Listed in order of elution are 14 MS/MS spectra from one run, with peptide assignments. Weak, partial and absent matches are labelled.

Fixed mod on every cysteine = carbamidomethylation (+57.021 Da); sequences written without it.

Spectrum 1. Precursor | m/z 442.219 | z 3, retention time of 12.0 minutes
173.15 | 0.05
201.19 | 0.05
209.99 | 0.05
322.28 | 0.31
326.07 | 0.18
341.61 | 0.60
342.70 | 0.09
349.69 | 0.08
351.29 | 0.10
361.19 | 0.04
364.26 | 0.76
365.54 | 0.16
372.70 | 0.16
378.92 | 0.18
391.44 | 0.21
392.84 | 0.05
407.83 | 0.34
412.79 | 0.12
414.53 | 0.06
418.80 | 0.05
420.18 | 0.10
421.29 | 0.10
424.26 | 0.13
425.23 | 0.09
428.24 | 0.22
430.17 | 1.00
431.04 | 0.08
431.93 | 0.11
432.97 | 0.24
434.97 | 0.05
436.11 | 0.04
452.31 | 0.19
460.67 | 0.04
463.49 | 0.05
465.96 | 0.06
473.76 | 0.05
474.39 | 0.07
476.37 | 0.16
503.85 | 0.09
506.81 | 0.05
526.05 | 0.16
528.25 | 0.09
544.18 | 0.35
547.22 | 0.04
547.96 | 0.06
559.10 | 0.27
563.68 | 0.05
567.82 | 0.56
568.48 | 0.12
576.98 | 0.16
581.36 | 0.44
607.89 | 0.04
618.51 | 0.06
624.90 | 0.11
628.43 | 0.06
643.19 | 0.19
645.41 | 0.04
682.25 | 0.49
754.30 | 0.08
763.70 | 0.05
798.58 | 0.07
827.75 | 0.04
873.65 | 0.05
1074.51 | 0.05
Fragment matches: y4 (452.31); y5 +E (581.36); y6 +T (682.25); y6^2 (341.61); y7^2 +V (391.44); y11^2 (576.98); b2 +AT (173.15); b6 (544.18); b7 +V (643.19); b7^2 (322.28); b8^2 +T (372.70); y10-H2O^2 (503.85); y11-H2O^2 (567.82); b9-H2O^2 or b5-NH3 (428.24)
Candidates, best first:
* ATQSGVVTEAM[Oxidation]SK, 85%
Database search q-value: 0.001
Stretches of unproven order: A1-T2, Q3-V6, A10-K13

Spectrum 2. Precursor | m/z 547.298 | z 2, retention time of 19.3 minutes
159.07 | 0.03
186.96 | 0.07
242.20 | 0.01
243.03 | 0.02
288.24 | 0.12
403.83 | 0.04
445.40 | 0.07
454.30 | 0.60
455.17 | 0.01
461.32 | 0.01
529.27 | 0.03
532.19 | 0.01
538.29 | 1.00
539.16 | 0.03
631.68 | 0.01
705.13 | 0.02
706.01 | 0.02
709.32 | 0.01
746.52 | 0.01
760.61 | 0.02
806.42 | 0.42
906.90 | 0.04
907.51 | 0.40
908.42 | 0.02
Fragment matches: y8 (806.42); y8^2 (403.83); y9 +T (907.51); y9^2 (454.30); b2 +SV (186.96); b3 +T (288.24); y9-H2O^2 (445.40); a2 (159.07); p-H2O^2 (538.29); y9 M+1 (908.42)
Candidates, best first:
* SVTPTFVAGSK, 80%

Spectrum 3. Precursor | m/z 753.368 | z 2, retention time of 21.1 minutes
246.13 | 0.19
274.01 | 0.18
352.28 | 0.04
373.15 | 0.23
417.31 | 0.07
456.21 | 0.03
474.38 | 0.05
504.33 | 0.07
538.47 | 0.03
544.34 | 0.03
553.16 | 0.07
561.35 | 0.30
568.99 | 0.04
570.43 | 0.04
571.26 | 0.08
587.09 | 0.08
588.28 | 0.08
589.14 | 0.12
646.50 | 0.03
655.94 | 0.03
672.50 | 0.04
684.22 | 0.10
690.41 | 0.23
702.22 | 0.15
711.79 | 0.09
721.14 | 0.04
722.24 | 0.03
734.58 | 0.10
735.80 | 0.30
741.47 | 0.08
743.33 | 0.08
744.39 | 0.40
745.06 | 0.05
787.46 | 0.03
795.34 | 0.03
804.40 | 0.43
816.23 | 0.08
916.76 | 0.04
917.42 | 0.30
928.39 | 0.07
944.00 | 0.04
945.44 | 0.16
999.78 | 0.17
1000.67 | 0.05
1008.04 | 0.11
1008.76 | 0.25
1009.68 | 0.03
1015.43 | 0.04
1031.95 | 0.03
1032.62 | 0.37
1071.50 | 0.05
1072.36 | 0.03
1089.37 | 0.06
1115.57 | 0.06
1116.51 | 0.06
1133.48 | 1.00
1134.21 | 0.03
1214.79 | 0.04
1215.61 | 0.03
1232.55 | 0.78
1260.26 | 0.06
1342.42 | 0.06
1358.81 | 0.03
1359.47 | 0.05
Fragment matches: y4 (417.31); y5 +S (504.33); y6 +G (561.35); y7 +E (690.41); y8 +N (804.40); y9 +L (917.42); y10 +D (1032.62); y11 +T (1133.48); y12 +V (1232.55); b2 +CI (274.01); b3 +V (373.15); b4 +T (474.38); b5 +D (589.14); b6 +L (702.22); b7 +N (816.23); b8 +E (945.44); b10 +GS (1089.37); b13 +GNV (1359.47); y6-NH3 (544.34); y8-NH3 (787.46); y10-NH3 (1015.43); y11-H2O (1115.57); b4-H2O (456.21); b5-H2O (571.26); b6-H2O (684.22); b8-NH3 (928.39); b10-H2O (1071.50); b13-NH3 (1342.42); y2 or a2 (246.13); p-H2O^2 (744.39)
Candidates, best first:
* CIVTDLNEGSGNVK, 99%
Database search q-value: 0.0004
Protein's organism: Acetobacterium wieringae
Stretches of unproven order: C1-I2, G11-V13

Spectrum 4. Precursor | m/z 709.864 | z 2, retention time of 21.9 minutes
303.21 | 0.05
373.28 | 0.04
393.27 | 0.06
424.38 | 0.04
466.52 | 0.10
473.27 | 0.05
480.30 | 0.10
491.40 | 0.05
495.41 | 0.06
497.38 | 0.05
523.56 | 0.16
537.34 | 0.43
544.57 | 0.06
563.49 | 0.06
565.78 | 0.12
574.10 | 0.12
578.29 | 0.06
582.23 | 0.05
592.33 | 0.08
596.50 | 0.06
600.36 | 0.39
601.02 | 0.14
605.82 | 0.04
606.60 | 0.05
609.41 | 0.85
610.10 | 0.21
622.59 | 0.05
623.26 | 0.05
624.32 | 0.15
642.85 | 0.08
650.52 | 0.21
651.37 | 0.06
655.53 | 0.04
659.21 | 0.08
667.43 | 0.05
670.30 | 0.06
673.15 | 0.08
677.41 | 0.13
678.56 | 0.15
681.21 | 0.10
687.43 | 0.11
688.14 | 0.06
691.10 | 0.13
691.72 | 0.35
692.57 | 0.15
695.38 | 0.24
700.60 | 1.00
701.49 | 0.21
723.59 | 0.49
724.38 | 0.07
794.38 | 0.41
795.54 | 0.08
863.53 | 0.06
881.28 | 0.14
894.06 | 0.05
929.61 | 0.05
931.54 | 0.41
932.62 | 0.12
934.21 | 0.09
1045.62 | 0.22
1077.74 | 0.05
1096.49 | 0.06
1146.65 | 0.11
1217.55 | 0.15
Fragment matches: y3 +AFR (393.27); y4 +S (480.30); y5 +G (537.34); y6 +W (723.59); y7 +A (794.38); y8 +H (931.54); y8^2 (466.52); y9 +N (1045.62); y9^2 (523.56); y10 +T (1146.65); y10^2 (574.10); y11 +A (1217.55); y11^2 (609.41); y12^2 +V (659.21); b4 (373.28); b6 +NH (624.32); b7 +A (695.38); b8 +W (881.28); b11 +GSA (1096.49); y11-H2O^2 (600.36); b7-H2O (677.41); b8-H2O (863.53); a7 (667.43); p-H2O^2 (700.60); y7 M+1 (795.54); y8 M+1 (932.62)
Candidates, best first:
* TVATNHAWGSAFR isolated at M+1, 90%
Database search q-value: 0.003
Stretches of unproven order: F12-R13

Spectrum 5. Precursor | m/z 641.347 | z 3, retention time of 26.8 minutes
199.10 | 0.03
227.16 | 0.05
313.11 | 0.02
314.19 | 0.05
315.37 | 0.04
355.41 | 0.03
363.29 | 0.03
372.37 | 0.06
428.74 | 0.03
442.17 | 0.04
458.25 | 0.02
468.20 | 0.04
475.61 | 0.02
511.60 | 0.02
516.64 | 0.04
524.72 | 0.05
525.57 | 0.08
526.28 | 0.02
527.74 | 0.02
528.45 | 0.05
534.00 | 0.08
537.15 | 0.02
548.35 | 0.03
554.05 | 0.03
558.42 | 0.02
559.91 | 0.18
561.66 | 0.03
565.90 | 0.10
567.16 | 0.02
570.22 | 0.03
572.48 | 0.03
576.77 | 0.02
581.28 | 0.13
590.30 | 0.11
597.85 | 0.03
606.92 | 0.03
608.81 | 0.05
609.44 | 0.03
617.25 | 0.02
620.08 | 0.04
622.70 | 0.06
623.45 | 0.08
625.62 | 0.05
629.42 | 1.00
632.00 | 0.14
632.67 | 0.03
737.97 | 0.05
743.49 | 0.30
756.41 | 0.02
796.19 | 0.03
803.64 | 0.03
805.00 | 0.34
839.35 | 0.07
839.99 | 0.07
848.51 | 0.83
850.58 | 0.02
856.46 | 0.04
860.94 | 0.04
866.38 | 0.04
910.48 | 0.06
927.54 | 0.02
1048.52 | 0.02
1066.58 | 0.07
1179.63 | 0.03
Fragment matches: y6 (629.42); y7 +N (743.49); y8 +L (856.46); y9 +A (927.54); y14^2 (756.41); y15^2 +P (805.00); y16^2 +S (848.51); y16^3 (565.90); b2 +LL (227.16); b3 +S (314.19); b10 (1066.58); b10^2 (534.00); b11 +L (1179.63); b11^2 (590.30); b10-H2O (1048.52); b11-H2O^2 (581.28)
Candidates, best first:
* LLSPEKDPDALNPTNLGK, 99%
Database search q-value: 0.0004
Protein's organism: Acetobacterium wieringae
Stretches of unproven order: E5-D9, P13-K18

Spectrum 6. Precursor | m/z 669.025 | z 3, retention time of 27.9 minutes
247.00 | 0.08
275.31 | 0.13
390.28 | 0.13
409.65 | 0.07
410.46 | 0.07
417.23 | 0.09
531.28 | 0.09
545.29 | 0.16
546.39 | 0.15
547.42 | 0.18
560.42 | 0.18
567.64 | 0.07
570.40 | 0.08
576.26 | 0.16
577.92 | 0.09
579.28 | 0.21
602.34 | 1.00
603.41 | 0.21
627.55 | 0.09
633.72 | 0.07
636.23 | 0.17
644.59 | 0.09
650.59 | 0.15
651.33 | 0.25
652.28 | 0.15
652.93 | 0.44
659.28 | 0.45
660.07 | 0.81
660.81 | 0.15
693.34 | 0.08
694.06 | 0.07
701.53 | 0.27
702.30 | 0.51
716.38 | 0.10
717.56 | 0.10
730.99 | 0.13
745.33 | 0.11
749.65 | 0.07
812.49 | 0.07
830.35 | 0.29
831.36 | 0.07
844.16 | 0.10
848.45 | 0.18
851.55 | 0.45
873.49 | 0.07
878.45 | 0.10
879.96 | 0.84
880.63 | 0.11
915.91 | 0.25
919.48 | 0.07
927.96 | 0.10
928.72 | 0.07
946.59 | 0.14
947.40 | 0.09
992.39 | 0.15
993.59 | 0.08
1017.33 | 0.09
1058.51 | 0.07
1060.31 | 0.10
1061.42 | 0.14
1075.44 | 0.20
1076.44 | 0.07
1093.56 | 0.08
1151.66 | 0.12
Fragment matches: y3 +LER (417.23); y4 +Q (545.29); y5 +G (602.34); y6 +V (701.53); y7 +F (848.45); y8 +A (919.48); y16^2 (879.96); y17^3 +F (636.23); b2 +VF (247.00); b5 +VGQ (531.28); b6 +K (659.28); b11^2 (579.28); b12^2 +F (652.93); b13^2 +V (702.30); b14^2 +G (730.99); b16^2 +QL (851.55); b17^2 +E (915.91); b11-H2O^2 (570.40); b13-H2O^2 (693.34); y15^2 or y7-H2O (830.35); y5 M+1 (603.41)
Candidates, best first:
* VFVGQKPNSEAFVGQLER, 99%
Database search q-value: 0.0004
Protein's organism: Acetobacterium wieringae
Stretches of unproven order: V3-Q5, P7-E10

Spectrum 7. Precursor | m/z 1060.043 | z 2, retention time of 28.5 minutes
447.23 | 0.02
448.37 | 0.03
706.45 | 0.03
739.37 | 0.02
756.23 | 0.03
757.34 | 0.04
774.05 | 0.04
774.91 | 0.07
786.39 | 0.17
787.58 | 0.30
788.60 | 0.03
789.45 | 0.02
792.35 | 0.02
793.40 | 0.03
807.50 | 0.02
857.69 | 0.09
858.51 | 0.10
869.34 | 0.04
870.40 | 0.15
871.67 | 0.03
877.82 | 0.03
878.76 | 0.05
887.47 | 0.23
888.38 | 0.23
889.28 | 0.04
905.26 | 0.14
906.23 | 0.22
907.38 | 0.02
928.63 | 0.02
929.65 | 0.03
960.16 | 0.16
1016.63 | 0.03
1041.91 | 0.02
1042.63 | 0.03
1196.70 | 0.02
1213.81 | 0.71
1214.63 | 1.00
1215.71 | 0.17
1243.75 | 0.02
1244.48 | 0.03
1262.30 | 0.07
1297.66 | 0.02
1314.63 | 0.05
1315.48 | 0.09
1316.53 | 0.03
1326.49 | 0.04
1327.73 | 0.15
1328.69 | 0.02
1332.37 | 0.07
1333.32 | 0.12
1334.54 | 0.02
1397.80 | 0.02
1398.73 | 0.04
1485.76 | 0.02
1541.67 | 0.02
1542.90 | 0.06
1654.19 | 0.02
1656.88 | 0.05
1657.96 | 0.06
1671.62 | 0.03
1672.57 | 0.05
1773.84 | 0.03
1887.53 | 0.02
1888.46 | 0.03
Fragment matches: y4 (448.37); y7 +PEI (787.58); y8 +A (858.51); y9 +A (929.65); y10 +S (1016.63); y12 +PT (1214.63); y13 +I (1327.73); y14 +A (1398.73); y15 +S (1485.76); y16 +G (1542.90); y17 +N (1656.88); y18^2 +V (878.76); y19^2 +Y (960.16); b8 (792.35); b9 +I (905.26); y12-H2O (1196.70); b9-H2O (887.47); b9-NH3 (888.38); b13-H2O (1243.75); b14-H2O (1314.63); y7 M+1 (788.60); b9-NH3 M+1 (889.28); y12 M+1 (1215.71); y13 M+1 (1328.69); y17 M+1 (1657.96)
Candidates, best first:
* TVYVNGSAIPTSAAPEITN[Deamidated]GR, 85%
Protein's organism: Anaerotignum neopropionicum
Stretches of unproven order: T1-V2, P10-T11, P15-I17, T18-R21

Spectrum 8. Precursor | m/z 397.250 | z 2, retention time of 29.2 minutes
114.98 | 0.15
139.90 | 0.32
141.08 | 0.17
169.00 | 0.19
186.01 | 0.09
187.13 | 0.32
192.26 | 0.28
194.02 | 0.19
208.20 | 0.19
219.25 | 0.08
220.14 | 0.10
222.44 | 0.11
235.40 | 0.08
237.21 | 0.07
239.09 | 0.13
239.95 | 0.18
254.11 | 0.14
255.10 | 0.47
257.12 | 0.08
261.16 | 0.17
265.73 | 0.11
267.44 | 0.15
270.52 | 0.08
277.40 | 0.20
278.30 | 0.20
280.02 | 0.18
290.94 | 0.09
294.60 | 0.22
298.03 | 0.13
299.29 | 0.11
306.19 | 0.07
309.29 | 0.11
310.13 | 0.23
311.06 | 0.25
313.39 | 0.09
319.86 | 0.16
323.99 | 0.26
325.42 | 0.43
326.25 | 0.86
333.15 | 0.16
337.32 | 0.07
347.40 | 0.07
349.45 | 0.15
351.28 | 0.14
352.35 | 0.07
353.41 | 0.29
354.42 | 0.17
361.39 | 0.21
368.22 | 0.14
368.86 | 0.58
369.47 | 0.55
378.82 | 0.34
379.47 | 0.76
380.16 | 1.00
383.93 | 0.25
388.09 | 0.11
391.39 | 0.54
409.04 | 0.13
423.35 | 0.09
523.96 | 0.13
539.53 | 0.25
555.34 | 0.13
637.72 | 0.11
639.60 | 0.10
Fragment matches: y3 +HGL (326.25); b4 (369.47); b4-H2O (351.28)
Candidates, best first:
* VGLVVHGL, 55%

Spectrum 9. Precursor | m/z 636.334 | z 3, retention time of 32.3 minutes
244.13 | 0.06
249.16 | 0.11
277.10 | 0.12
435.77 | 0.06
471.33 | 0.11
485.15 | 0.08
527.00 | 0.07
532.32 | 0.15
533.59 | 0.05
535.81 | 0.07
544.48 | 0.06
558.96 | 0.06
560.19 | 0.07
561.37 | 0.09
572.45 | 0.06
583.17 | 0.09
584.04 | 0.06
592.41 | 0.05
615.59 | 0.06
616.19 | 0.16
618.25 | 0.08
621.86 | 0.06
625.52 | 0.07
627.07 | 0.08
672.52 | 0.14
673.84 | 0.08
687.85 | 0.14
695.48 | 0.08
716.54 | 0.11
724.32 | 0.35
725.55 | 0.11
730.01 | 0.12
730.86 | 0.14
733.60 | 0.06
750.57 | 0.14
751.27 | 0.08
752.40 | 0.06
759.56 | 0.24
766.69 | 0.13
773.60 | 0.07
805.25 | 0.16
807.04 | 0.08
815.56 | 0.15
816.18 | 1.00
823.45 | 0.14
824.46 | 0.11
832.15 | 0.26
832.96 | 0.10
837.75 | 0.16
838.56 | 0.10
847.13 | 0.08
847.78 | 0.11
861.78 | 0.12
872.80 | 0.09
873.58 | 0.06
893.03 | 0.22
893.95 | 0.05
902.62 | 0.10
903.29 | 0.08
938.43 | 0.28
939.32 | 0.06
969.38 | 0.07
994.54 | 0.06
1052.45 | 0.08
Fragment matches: y2 +PK (244.13); y5 +DAM (561.37); y6 +Y (724.32); y8 +TI (938.43); y13^2 (695.48); y14^2 +Q (759.56); y15^2 +I (816.18); b2 +YL (277.10); b8^2 (435.77); b9 +V (969.38); b9^2 (485.15); b10^2 +T (535.81); b11^2 +I (592.41); b12^2 +Y (673.84); y14-H2O^2 (750.57); y15-H2O^2 (807.04); b15-H2O^2 (823.45); a2 (249.16); y8 M+1 (939.32)
Candidates, best first:
* YLIQSGHAVTIYDAMPK, 99%
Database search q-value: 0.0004
Stretches of unproven order: Y1-L2, S5-A8, D13-M15, P16-K17

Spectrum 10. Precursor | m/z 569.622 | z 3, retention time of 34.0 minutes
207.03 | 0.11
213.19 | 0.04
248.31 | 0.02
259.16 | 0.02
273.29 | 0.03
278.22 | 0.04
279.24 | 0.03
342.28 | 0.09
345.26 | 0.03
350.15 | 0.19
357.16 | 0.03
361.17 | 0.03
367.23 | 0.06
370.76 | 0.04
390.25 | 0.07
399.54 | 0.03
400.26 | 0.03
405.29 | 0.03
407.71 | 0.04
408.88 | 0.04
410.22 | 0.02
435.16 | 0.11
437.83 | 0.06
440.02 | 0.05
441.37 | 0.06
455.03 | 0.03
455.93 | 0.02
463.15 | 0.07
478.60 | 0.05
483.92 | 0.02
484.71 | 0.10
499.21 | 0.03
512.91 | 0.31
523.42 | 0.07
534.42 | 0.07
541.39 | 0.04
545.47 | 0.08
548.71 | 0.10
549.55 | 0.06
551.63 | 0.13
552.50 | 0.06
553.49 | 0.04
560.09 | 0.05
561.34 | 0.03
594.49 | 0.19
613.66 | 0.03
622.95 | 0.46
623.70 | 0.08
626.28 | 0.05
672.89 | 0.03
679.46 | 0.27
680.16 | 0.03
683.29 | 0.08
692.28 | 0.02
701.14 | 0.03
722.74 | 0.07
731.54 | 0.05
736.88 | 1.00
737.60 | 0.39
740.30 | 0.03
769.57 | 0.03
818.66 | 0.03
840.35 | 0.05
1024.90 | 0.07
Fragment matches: y5 (545.47); y9^2 (484.71); y10^2 +G (512.91); y11^2 +Y (594.49); y12^2 +G (622.95); y13^2 +I (679.46); y14^2 +D (736.88); y15^2 +Y (818.66); b3 +AYD (350.15); b4 +I (463.15); b6 +GY (683.29); b7 +G (740.30); a2 (207.03); a4 (435.16)
Candidates, best first:
* AYDIGYGGLDHVLASR, 99%
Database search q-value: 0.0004
Protein's organism: Acetobacterium wieringae
Stretches of unproven order: G8-H11, V12-R16

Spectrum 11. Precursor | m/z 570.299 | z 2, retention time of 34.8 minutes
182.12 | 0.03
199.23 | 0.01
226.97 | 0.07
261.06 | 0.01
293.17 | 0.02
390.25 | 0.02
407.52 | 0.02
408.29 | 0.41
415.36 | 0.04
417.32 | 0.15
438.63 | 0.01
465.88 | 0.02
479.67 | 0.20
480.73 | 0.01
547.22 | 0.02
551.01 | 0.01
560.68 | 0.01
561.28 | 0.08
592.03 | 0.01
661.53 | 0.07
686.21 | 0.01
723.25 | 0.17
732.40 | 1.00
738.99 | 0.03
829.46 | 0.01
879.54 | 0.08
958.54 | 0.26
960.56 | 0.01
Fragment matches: y1 +Y (182.12); y3 +PE (408.29); y6 +PFA (723.25); y7 +R (879.54); b3 +LFR (417.32); b5 +PF (661.53); b6 +A (732.40); b7^2 +P (415.36); b8 +E (958.54); b8^2 or y4 (479.67); p-H2O^2 (561.28)
Candidates, best first:
* LFRPFAPEY, 99%
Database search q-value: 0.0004
Protein's organism: Acetobacterium wieringae
Stretches of unproven order: L1-F2, P4-F5

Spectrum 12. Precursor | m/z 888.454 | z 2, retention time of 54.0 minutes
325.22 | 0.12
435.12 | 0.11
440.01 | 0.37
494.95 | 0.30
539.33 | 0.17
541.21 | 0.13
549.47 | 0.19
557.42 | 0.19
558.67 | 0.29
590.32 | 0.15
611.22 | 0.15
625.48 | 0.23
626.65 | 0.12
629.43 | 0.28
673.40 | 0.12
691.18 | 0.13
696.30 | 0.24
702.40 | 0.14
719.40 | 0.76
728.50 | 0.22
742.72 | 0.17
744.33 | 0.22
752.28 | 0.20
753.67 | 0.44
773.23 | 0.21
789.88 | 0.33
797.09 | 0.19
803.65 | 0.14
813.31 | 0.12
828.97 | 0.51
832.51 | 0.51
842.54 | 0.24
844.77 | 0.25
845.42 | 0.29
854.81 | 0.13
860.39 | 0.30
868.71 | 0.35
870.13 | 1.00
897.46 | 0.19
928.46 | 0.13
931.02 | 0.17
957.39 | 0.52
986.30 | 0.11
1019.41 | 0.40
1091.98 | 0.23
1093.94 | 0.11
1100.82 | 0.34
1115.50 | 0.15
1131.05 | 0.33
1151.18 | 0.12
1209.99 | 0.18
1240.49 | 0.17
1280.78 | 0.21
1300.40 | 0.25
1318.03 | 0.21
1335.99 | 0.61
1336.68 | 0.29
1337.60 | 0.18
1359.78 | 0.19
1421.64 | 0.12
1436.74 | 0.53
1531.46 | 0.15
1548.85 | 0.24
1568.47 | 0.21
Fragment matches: no assignments
Candidates, best first: not identified

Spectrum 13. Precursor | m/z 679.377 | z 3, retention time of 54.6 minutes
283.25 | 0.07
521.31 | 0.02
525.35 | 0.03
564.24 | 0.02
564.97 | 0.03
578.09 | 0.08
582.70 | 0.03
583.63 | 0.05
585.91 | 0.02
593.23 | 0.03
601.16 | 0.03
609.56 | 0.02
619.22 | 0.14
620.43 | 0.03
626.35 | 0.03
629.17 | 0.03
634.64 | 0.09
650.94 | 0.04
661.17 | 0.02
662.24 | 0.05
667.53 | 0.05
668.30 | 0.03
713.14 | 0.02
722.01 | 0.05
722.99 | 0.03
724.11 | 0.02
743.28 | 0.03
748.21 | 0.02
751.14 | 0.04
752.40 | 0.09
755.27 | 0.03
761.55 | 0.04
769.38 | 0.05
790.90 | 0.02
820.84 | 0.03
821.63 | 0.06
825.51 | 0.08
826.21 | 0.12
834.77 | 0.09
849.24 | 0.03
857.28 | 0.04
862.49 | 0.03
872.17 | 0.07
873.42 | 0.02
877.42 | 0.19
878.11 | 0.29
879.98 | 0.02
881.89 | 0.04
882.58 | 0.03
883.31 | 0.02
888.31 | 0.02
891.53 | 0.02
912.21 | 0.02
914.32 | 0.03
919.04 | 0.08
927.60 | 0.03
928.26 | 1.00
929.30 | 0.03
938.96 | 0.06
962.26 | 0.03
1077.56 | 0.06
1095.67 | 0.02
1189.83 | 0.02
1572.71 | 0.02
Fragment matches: y2 +TY (283.25); y6 (769.38); y15^2 (834.77); b12^2 (578.09); b13^2 +L (634.64); b17^2 (877.42); b18^2 +T (928.26); y15-H2O^2 (825.51)
Candidates, best first:
* AALIFGGIEPGKLPEFLTY, 90%
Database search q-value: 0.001
Stretches of unproven order: A1-I4, F5-K12, P14-L17

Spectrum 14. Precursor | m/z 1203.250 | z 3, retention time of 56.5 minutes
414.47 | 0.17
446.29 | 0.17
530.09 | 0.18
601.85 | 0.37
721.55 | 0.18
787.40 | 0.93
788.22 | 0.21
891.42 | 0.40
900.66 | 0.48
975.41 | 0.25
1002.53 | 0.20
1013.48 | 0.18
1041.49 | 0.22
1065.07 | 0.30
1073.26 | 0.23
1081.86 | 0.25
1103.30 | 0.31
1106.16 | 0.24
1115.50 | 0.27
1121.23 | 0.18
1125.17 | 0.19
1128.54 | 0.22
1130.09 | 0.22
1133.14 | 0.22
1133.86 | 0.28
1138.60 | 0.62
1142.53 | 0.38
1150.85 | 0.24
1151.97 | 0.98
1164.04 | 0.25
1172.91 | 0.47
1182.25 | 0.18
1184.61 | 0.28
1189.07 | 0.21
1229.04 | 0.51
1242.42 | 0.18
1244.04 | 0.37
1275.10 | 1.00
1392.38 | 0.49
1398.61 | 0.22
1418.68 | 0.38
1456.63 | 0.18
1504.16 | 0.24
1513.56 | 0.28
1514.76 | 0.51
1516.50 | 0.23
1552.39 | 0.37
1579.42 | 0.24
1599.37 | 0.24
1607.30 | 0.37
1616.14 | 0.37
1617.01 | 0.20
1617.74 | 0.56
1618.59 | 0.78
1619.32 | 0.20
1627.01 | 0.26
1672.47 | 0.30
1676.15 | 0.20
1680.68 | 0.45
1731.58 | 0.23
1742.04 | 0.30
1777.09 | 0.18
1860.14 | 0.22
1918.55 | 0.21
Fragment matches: y13 (1418.68); y17 (1860.14); y21^2 (1138.60); y22^2 +T (1189.07); b10 (975.41); b11 +Q (1103.30); b23^2 (1151.97); b31^2 (1552.39); b32^2 +Q (1616.14); b33^2 +E (1680.68); y10-H2O (1115.50); b12-H2O (1142.53); b25-H2O^2 (1229.04); b32-H2O^2 (1607.30); b34^2 or y34-H2O^2 (1731.58)
Candidates, best first:
* QISDGGQAM[Oxidation]AQGATEQ[Deamidated]ASAIQELTASIDEIAQETK, 30%
* QISDGGQAM[Oxidation]AQGATEQASAIQ[Deamidated]ELTASIDEIAQETK, 20%
* QISDGGQAM[Oxidation]AQGATEQASAIQELTASIDEIAQETK isolated at M+1, 5%
Either deamidation, or the instrument picked a heavier isotope.

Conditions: Species in the dataset: Acetobacterium wieringae and Anaerotignum neopropionicum DSM 3847. Experimental condition: strain: Acetobacterium wieringae strain JM + Anaerotignum neopropionicum DSM 3847; material: cell pellet; treatment: carbon monoxide with 20 mM acetate; medium: basal medium with 1 mM formate, 0.1 g/L yeast extract, 20 mM acetate, CO/N2/CO2 (50:30:20) headspace; time: day 4; extract: SDS lysate, in-gel trypsin digest; fraction: gel slice 1. The protease used was trypsin. Spectra from LTQ Orbitrap, fragmentation method CID. MS2 resolution: low (0.5 m/z tolerance).